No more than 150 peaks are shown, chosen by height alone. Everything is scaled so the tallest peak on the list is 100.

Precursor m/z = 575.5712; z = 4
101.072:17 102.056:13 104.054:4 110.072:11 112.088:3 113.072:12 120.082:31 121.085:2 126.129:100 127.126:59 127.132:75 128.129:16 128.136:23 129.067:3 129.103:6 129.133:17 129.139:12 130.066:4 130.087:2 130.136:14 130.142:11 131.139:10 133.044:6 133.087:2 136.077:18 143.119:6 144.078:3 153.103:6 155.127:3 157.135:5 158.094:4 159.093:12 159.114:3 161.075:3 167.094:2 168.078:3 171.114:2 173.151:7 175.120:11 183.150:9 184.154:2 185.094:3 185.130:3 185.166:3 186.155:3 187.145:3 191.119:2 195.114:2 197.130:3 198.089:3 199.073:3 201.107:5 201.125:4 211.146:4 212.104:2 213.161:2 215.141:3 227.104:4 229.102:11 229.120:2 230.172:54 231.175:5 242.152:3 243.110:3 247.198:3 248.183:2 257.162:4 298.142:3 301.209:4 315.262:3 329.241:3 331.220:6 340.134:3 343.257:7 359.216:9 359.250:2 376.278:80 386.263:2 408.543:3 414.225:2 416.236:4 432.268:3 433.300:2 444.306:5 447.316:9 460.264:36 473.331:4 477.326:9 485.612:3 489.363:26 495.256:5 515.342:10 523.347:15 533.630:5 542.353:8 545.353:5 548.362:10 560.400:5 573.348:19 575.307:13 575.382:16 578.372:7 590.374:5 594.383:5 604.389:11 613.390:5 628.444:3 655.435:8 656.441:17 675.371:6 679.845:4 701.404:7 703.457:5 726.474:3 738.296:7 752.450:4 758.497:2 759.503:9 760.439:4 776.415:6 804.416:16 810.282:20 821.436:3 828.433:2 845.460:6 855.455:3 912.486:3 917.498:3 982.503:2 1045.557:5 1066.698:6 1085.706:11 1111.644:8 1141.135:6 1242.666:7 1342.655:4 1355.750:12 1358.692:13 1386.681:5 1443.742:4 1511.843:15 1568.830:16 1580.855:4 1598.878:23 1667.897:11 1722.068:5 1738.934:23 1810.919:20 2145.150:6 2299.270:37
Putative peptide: unidentified

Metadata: The biological material was derived from Cupriavidus necator H16. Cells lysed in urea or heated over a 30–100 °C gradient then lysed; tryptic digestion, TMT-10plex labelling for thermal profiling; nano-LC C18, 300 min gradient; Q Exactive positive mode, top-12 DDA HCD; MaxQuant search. Digestion of the proteins employed trypsin. What were the spectra measured on? Q Exactive. Where isotope peaks gave a fragment's charge, it was converted to its singly charged m/z.